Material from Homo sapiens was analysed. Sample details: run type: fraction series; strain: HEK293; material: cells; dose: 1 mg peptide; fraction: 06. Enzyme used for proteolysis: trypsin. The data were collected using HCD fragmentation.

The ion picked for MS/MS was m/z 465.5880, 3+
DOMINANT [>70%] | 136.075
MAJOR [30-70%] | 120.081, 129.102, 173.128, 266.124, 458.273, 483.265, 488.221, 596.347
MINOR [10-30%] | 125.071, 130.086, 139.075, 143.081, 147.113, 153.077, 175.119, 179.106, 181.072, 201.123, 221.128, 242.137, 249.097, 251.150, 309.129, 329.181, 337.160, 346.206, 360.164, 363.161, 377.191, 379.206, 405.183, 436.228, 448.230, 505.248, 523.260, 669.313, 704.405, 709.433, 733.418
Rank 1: [Carbamyl]-HQITYLIHQAK, probability 99%
Chemical formula: C63H99N19O17; Theoretical neutral mass: 1393.7466 Da; Share of listed intensity explained: 61%; From protein: Proline-rich protein PRCC (PRCC, Q92733); Organism: Homo sapiens; Order not shown by the fragments: I3-T4, Q9-A10
Fragment annotation: y1-H2O 129.102, y1-NH3 130.086, imm. Y 136.075, y1 147.113, a1 153.077, b1 181.072, y2-NH3 201.123, y4^2 242.137, internal-IH 251.150, internal-HQ 266.124, b2 309.129, y3-NH3 329.181, internal-HQA 337.160, y3 346.206, internal-IHQ 379.206, b3-NH3 405.183, b7-NH3^2 448.230, y4 483.265, b4-H2O 505.248, b4 523.260, y5 596.347, y6 709.433